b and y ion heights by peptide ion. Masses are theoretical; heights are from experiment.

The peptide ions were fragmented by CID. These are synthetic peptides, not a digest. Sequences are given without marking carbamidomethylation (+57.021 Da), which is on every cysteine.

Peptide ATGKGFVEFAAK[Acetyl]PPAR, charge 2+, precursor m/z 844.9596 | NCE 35
343.209 <3> = y3
358.208 <3> = b4
415.230 <3> = b5
440.262 <90> = y4
514.780 <2> = y9^2+
562.298 <11> = b6
564.314 <1> = y10^2+
610.367 <28> = y5
625.332 <1> = b12^2+
661.367 <18> = b7
673.859 <2> = b13^2+
681.404 <31> = y6
722.385 <2> = b14^2+
730.406 <9> = y13^2+
752.441 <29> = y7
757.904 <2> = b15^2+
758.917 <16> = y14^2+
790.409 <15> = b8
809.441 <4> = y15^2+
899.510 <36> = y8
937.478 <11> = b9
1008.515 <16> = b10
1028.552 <49> = y9
1079.552 <16> = b11
1127.621 <31> = y10
1249.658 <100> = b12
1274.689 <12> = y11
1331.711 <32> = y12
1346.710 <2> = b13
1514.800 <2> = b15

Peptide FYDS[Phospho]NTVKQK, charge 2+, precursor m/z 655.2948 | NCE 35
275.171 <48> = y2
311.139 <77> = b2
359.216 <4> = y6^2+
403.266 <97> = y3
426.166 <77> = b3
442.716 <40> = y7^2+
500.229 <41> = y8^2+
502.335 <30> = y4
518.213 <1> = b8^2+
581.761 <44> = y9^2+
582.242 <21> = b9^2+
593.164 <10> = b4
603.382 <41> = y5
707.207 <6> = b5
717.425 <67> = y6
808.255 <6> = b6
884.424 <100> = y7
907.323 <14> = b7
999.451 <59> = y8
1035.418 <22> = b8
1162.514 <4> = y9
1163.477 <24> = b9

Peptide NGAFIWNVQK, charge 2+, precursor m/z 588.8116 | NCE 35
172.072 <4> = b2
243.109 <36> = b3
275.171 <4> = y2
374.240 <6> = y3
390.177 <35> = b4
467.761 <3> = y7^2+
488.283 <25> = y4
503.261 <37> = b5
531.790 <3> = y9^2+
674.362 <100> = y5
689.341 <10> = b6
787.446 <77> = y6
803.383 <3> = b7
902.452 <8> = b8
934.515 <95> = y7
1005.552 <6> = y8
1030.510 <14> = b9

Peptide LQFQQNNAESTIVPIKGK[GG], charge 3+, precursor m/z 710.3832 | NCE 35
242.150 <6> = b2
261.156 <1> = y1
328.708 <7> = y5^2+
378.242 <3> = y6^2+
389.218 <5> = b3
434.784 <3> = y7^2+
446.272 <3> = y3
485.308 <3> = y8^2+
517.277 <4> = b4
528.824 <9> = y9^2+
559.356 <3> = y4
593.346 <3> = y10^2+
628.864 <3> = y11^2+
645.336 <6> = b5
656.409 <100> = y5
685.886 <3> = y12^2+
742.907 <5> = y13^2+
755.477 <59> = y6
759.378 <3> = b6
806.936 <4> = y14^2+
868.561 <11> = y7
870.966 <12> = y15^2+
873.421 <3> = b7
944.458 <66> = b8
969.609 <4> = y8
1056.641 <6> = y9
1073.501 <5> = b9
1160.533 <1> = b10
1185.684 <2> = y10
1261.581 <4> = b11
1374.665 <1> = b12
1473.733 <1> = b13

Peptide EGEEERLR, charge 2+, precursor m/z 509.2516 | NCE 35
175.119 <12> = y1
288.203 <12> = y2
351.698 <32> = y5^2+
416.220 <4> = y6^2+
444.304 <100> = y3
445.157 <28> = b4
573.347 <12> = y4
574.199 <4> = b5
730.300 <4> = b6
843.384 <12> = b7

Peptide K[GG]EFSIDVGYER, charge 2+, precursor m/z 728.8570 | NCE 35
304.162 <4> = y2
372.188 <24> = b2
417.703 <2> = b6^2+
467.225 <7> = y3
495.748 <1> = b8^2+
519.256 <35> = b3
524.246 <62> = y4
543.267 <1> = y9^2+
577.280 <2> = b9^2+
606.288 <12> = b4
607.788 <3> = y10^2+
623.315 <59> = y5
641.801 <1> = b10^2+
719.372 <88> = b5
738.342 <48> = y6
834.399 <32> = b6
851.426 <21> = y7
933.468 <26> = b7
938.458 <53> = y8
990.489 <4> = b8
1085.526 <100> = y9
1153.552 <5> = b9
1214.569 <7> = y10
1282.595 <5> = b10

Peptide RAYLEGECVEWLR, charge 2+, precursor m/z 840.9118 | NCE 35
391.209 <4> = b3
410.203 <4> = b7^2+
474.282 <47> = y3
496.237 <4> = y7^2+
504.293 <8> = b4
589.269 <4> = y9^2+
603.325 <8> = y4
604.274 <6> = b10^2+
633.336 <57> = b5
645.811 <2> = y10^2+
690.357 <6> = b6
697.314 <10> = b11^2+
702.393 <12> = y5
727.343 <8> = y11^2+
753.856 <10> = b12^2+
762.861 <4> = y12^2+
819.400 <53> = b7
862.424 <33> = y6
979.430 <12> = b8
991.467 <2> = y7
1048.488 <94> = y8
1078.499 <20> = b9
1177.531 <14> = y9
1207.541 <100> = b10
1290.615 <10> = y10
1393.620 <16> = b11
1453.678 <14> = y11
1506.705 <33> = b12
1524.715 <20> = y12